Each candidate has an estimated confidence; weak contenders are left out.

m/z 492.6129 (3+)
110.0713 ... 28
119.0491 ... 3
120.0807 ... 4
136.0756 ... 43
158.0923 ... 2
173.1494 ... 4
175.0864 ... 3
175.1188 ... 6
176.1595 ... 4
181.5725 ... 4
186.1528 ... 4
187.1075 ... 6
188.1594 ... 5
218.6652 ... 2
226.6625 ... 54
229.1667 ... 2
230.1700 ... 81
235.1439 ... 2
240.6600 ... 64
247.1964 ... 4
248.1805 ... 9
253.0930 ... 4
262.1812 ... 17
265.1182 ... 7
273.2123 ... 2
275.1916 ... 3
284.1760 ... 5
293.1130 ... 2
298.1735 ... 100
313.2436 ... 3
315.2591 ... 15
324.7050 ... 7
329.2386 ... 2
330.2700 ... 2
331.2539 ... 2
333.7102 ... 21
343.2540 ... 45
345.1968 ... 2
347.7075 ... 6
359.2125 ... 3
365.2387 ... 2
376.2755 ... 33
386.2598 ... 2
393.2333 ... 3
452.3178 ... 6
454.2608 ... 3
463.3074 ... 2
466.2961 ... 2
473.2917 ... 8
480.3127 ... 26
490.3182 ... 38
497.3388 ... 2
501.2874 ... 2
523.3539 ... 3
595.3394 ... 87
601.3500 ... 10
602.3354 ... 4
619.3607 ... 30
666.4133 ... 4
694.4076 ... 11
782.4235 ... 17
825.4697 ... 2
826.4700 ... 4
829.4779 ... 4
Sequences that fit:
- (+229.16)-LHDVYENK(+229.16) (prob. 99%)
Mods: a TMT 6/10/11-plex tag on the N-terminus and a TMT 6/10/11-plex tag on K8
Formula: C61[13C]8H108N14[15N]2O19
Precursor error: -1.2 ppm
Explained intensity: 76%
Bond coverage: 7 of 7
Order taken from the database: none
Peak labels:
b3²⁺	298.1735
b3	595.3394
whole tag	230.1700
b2²⁺	240.6600
b1	343.2540
imm(Y)	136.0756
y2	490.3182
y1	376.2755
y3	619.3607
imm(H)	110.0713
b2	480.3127
y4	782.4235
a1	315.2591
b4	694.4076
y3-H2O	601.3500
y2-NH3	473.2917
int. YE-CO	265.1182
b4²⁺	347.7075
a2	452.3178
a4	666.4133
int. HD	253.0930
y3-NH3	602.3354
int. YE	293.1130

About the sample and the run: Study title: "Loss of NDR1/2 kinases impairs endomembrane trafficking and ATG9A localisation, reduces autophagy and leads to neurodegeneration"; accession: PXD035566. Organism: Mus musculus. Recorded for this sample: strain: C57BL/6J background; material: hippocampus; time: postnatal day 20; extract: total proteome (phospho-enrichment flow-through), high-pH reversed-phase fraction; tmt mix: 5 control and 5 Ndr1/2 double knockout hippocampi; fraction: high-pH fraction 4. Protein digestion was performed with trypsin. Instrument: Orbitrap Eclipse; fragmentation: HCD.